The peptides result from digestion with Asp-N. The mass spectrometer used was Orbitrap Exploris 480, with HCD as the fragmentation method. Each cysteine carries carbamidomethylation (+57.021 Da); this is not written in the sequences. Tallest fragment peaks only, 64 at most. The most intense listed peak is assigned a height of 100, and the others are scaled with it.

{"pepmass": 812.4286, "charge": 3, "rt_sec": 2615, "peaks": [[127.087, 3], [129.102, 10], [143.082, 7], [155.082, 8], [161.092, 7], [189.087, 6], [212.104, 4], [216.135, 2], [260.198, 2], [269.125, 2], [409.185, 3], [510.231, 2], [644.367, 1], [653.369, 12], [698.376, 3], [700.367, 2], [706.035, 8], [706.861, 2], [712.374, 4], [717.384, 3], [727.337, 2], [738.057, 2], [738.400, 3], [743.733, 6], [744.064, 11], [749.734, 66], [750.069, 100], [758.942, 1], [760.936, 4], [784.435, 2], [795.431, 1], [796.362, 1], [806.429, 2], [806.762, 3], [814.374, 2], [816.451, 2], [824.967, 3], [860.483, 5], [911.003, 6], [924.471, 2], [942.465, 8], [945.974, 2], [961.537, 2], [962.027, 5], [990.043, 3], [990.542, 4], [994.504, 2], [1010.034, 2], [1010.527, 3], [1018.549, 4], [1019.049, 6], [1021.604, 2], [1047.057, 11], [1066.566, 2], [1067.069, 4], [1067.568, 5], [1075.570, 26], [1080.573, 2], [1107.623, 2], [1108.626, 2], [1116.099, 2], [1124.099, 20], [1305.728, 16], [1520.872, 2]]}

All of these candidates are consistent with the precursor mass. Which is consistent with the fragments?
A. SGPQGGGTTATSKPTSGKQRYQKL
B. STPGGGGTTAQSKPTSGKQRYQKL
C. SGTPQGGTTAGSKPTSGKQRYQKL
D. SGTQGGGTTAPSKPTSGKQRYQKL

Candidate B, STPGGGGTTAQSKPTSGKQRYQKL. Totals of matched b and y ions: 7 for A, 16 for B, 8 for C and 6 for D.

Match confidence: almost certain, 99%
Labelled peaks: {"a(2)": 161.092, "b(2)": 189.087, "PGG internal": 212.104, "y(2)": 260.198, "PGGG internal": 269.125, "y(11)-H2O++": 644.367, "y(11)++": 653.369, "y(21)+++": 717.384, "y(22)+++": 749.734, "y(22)+++ isotope": 750.069, "y(13)++": 760.936, "p-H2O+++": 806.429, "p-NH3+++": 806.762, "y(14)-NH3++": 816.451, "y(14)++": 824.967, "y(15)++": 860.483, "y(16)++": 911.003, "y(17)++": 961.537, "y(18)++": 990.043, "y(18)++ isotope": 990.542, "y(19)-NH3++": 1010.034, "y(19)++": 1018.549, "y(19)++ isotope": 1019.049, "y(20)++": 1047.057, "y(21)-H2O++": 1066.566, "y(21)-NH3++": 1067.069, "y(21)-NH3++ isotope": 1067.568, "y(21)++": 1075.570, "y(9)": 1107.623, "y(9) isotope": 1108.626, "y(22)++": 1124.099, "y(11)": 1305.728, "y(13)": 1520.872}